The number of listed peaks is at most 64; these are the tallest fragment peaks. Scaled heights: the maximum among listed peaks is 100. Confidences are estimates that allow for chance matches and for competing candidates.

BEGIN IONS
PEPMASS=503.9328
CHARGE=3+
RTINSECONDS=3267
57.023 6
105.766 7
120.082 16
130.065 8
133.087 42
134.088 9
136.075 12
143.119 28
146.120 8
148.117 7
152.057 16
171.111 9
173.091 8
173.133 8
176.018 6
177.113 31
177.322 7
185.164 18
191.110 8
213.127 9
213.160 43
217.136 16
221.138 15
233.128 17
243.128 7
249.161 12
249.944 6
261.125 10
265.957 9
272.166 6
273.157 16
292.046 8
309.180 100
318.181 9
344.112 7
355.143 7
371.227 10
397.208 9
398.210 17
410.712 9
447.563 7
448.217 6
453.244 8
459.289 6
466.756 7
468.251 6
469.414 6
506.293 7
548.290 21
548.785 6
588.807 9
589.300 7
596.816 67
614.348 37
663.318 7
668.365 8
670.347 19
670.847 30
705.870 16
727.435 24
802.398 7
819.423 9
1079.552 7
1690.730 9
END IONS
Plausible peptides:
1) VAFPYLYNNRPR - 99%
Modifications: none | Elemental formula: C71H104N20O17 | Intensity explained: 29% | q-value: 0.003 | Source protein: MPN domain-containing protein (CHLRE_01g016050v5, A0A2K3E5Q8) | Neutral mass: 1508.777 Da
What each peak is: 819.423 y6 | 466.756 y7 2+ | 548.290 y8 2+ | 596.816 y9 2+ | 398.210 y9 3+ | 670.347 y10 2+ | 705.870 y11 2+ | 171.111 b2 | 318.181 b3 | 802.398 y6-NH3 | 143.119 a2 | 120.082 immonium F | 136.075 immonium Y | 670.847 y10 2+ M+1

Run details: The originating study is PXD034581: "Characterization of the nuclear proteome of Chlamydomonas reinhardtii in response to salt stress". Source species: Chlamydomonas reinhardtii. The study examines how the green alga Chlamydomonas reinhardtii adapts to moderate salt stress, which raises neutral lipid content without slowing growth. Exponential-phase cultures were given 0.1 M NaCl or plain TAP medium for 24 hours, and the nuclear proteome was compared in three biological replicates per condition. Recorded for this sample: strain: CC-503 cw92 mt+; material: cells; extract: nuclear proteins; medium: TAP medium; time: 24 h. The sample was digested using trypsin. The mass spectrometer used for acquisition was maXis.